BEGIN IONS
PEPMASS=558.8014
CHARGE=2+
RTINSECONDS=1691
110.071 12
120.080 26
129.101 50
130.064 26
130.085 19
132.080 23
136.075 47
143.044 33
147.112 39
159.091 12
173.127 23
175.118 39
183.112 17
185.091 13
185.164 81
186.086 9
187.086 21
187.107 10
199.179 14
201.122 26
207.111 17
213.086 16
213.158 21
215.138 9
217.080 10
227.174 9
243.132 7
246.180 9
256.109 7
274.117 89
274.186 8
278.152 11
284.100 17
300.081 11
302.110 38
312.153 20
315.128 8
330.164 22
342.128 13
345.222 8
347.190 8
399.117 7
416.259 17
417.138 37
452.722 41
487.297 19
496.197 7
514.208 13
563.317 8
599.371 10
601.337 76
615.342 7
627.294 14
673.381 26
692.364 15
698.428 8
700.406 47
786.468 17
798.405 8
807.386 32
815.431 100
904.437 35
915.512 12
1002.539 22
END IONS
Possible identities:
#1 LVPDETALMK 99%
Modified residues: none | Elemental formula: C49H85N11O16S | Calculated monoisotopic mass: 1115.5896 Da | Precursor mass error: -1.3 ppm | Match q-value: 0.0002 | Neutral mass: 1115.588 Da
Peaks accounted for: 129.10 = y1-H2O, 130.09 = y1-NH3, 147.11 = y1, 185.16 = a2, 213.16 = b2, 278.15 = y2, 312.15 = int VPD, 342.13 = int PDE, 452.72 = y8^2, 514.21 = int PDETA, 563.32 = y5, 627.29 = int PDETAL, 692.36 = y6, 807.39 = y7, 904.44 = y8

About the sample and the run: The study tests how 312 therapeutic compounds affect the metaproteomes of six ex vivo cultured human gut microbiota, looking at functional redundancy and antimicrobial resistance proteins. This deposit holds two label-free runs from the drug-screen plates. Recorded for this sample: organism: human gut metagenome; material: feces (ex vivo cultured gut microbiota). Proteins were subjected to digestion with trypsin. Instrument used: Orbitrap Exploris 480. Fragmentation used: HCD.